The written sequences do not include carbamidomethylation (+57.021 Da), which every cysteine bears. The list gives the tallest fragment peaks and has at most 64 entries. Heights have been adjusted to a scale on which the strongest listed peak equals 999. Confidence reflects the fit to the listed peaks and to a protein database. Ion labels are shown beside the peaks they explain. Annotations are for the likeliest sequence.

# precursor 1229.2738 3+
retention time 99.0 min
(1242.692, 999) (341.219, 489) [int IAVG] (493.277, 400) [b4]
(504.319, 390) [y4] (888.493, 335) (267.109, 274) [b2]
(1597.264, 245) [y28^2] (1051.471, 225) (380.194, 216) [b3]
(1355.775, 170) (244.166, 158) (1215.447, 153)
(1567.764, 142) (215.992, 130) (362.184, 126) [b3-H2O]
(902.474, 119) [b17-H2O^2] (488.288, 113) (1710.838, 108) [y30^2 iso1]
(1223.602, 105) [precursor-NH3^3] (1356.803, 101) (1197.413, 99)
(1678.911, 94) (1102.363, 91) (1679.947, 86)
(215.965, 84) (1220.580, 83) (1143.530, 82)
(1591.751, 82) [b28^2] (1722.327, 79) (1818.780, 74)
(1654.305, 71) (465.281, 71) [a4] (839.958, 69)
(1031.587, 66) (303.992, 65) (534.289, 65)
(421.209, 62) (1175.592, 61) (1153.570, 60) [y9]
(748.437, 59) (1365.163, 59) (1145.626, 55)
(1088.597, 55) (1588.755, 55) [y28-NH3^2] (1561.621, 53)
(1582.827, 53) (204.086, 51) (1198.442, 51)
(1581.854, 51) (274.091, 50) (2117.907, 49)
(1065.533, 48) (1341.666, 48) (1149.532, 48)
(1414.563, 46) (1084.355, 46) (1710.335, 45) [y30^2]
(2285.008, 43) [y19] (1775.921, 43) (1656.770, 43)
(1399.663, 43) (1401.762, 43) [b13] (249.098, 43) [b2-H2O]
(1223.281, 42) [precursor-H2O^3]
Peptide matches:
1) HELLPSVNDIIAVGPEHFYATNDHYFSDPFLK: 60%
2) something unlisted: 40%
Observed mass: 3684.800 Da

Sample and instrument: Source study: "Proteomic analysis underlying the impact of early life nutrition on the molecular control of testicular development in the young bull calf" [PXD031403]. The sample originates from Bos taurus. The sample: material: testes parenchyma. The enzyme used for digestion was trypsin. These are HCD spectra acquired on Q Exactive.